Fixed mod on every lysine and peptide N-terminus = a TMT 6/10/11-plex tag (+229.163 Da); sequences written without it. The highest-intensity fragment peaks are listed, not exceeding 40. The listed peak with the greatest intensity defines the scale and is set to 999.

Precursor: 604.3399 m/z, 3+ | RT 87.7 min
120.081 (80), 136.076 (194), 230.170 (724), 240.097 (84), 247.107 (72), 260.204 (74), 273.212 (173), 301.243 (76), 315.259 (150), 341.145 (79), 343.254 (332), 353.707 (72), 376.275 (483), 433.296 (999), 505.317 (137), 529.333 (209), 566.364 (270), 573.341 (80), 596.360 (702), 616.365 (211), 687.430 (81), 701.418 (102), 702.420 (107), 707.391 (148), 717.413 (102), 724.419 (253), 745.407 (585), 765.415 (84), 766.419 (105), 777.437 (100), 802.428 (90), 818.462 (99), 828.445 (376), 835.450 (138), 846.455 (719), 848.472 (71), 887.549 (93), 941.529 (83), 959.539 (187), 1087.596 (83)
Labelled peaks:
376.28,y1 +K
433.30,y2 +G
596.36,y3 +Y
724.42,y4 +Q
343.25,b1 +I
529.33,b2 +W
616.37,b3 +S
745.41,b4 +E
846.46,b5 +T
959.54,b6 +L
1087.60,b7 +Q
707.39,y4-NH3
835.45,y5-NH3
828.45,b5-H2O
941.53,b6-H2O
315.26,a1
717.41,a4
818.46,a5
136.08,imm(Y)
230.17,intact tag
Best match: IWSETLQQYGK
Confidence: secure
Next best: -
PTMs: only the fixed ones; Elemental formula: C78[13C]8H133N17[15N]2O23; Precursor error: -2.9 ppm; Intensity explained: 77%; Cleavages seen: 10 of 10; Order not shown by the fragments: none

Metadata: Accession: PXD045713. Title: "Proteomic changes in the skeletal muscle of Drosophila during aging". The sample was prepared from Drosophila melanogaster. Enzymatic digestion was performed using trypsin. The instrument was Orbitrap Fusion, and the fragmentation method was HCD.